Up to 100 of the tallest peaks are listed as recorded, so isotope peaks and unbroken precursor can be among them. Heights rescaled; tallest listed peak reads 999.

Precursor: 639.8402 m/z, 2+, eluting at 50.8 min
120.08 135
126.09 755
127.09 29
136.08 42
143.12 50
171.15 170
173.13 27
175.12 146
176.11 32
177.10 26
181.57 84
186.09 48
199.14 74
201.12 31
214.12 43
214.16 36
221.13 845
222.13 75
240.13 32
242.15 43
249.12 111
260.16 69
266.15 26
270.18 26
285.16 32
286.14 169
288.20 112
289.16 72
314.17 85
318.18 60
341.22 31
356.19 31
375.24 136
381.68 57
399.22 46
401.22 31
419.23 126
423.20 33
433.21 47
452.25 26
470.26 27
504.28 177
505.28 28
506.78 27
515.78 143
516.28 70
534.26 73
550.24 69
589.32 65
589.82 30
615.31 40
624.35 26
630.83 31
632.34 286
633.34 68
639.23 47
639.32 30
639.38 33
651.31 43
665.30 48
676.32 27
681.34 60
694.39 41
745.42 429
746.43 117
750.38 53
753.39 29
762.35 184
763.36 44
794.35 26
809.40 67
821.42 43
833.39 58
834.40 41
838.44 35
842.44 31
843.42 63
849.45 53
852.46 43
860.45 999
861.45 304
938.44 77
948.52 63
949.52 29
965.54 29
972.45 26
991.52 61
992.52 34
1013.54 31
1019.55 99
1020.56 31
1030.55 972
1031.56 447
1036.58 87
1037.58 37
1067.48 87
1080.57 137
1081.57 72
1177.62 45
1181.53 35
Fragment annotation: y7 at 860.45, y8 at 1030.55, a2 at 221.13, K(ac)-NH3 immonium at 126.09, y8 13C at 1031.56, y6 at 745.42, y7 13C at 861.45, y5 at 632.34, y4 at 504.28, internal K[Acetyl]D at 286.14, y1 at 175.12, y8^2+ at 515.78, y3 at 375.24, F immonium at 120.08, b3 at 419.23, y6 13C at 746.43, y2 at 288.20, b2 at 249.12, a2 13C at 222.13, b4 at 534.26, y8^2+ 13C at 516.28, y5 13C at 633.34, y9^2+ at 589.32, y7-NH3 at 843.42, internal FK[Acetyl] at 318.18, K(ac) immonium at 143.12, internal FK[Acetyl]D at 433.21, internal K[Acetyl]DL at 399.22, y9 at 1177.62, internal LQ at 242.15, y5-NH3 at 615.31, internal LQ-CO at 214.16, precursor-H2O^2+ at 630.83, internal SL at 201.12, y8-NH3 at 1013.54, b3-H2O at 401.22, y7-H2O at 842.44, y9^2+ 13C at 589.82, K(ac)-NH3 immonium 13C at 127.09, y4 13C at 505.28, y8-H2O^2+ at 506.78, internal SL-CO at 173.13
Interpretation: TFK[Acetyl]DLQESLR
Estimated probability: 0.99
Next best: none close
Explained intensity: 71%
Cleavages seen: 9 of 9
Species: Saccharomyces cerevisiae
Measured neutral mass: 1277.666 Da
Likely co-fragmented peptide: VNEEQFMDLR, 2+, precursor 640.80. Ions: b2 at 214.12, y5 at 681.34, y6 at 809.40, y7 at 938.44, y8 at 1067.48, y9 at 1181.53

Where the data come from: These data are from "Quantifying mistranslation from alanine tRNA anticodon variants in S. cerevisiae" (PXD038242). Taxonomy: Saccharomyces cerevisiae. The sample: material: cells; medium: medium lacking leucine and uracil. The peptides come from proteins digested with trypsin. Acquired on Orbitrap Eclipse with HCD.